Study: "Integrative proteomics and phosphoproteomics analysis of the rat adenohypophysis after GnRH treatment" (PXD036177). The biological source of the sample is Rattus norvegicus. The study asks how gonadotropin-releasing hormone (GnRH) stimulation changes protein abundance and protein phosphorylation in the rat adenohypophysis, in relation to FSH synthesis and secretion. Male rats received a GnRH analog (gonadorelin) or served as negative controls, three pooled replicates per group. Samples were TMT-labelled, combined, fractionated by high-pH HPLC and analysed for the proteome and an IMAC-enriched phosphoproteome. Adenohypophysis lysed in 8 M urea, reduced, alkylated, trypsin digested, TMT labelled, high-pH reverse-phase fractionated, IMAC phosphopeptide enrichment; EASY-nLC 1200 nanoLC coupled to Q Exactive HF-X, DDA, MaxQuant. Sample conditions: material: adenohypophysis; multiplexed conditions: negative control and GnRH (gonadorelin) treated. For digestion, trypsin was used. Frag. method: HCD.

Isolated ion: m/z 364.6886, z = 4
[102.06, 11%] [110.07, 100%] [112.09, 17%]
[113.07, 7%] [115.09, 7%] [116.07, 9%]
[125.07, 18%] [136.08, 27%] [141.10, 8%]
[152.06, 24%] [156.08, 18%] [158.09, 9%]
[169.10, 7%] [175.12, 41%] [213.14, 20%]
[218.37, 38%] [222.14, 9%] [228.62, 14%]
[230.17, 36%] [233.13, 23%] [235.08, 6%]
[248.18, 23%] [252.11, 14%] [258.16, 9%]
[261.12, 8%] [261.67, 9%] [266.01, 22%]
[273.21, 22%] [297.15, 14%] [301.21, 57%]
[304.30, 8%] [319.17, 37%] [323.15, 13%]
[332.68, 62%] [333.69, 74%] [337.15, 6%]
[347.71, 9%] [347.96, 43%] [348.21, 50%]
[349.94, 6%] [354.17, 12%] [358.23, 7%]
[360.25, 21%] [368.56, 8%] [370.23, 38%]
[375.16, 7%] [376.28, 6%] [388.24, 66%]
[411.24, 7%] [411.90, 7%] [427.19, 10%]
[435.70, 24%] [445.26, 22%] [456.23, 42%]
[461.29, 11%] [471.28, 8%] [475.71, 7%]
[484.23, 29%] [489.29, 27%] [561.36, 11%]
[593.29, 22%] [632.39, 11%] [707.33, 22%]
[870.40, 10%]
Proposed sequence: (tmt)-ASTPYNHHGSR (almost certain)
Elemental formula: C59[13C]4H95N20[15N]O19 | Theoretical neutral mass: 1454.7218 Da | Precursor mass error: +2.4 ppm | Matched intensity: 57% | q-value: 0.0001
Ion assignments:
110.07: imm H
112.09: imm R-17
136.08: imm Y
158.09: y1-17
175.12: y1
228.62: y4(2+)
230.17: whole tag
233.13: internal PY-28
252.11: internal NH
261.12: internal PY
273.21: a1
297.15: y5(2+)
301.21: b1
319.17: y3
323.15: y8(3+)
354.17: y6(2+)
360.25: a2
370.23: b2-18
388.24: b2
427.19: y7-17(2+)
435.70: y7(2+)
456.23: y4
461.29: a3
471.28: b3-18
475.71: y8-17(2+)
484.23: y8(2+)
489.29: b3
593.29: y5
707.33: y6
870.40: y7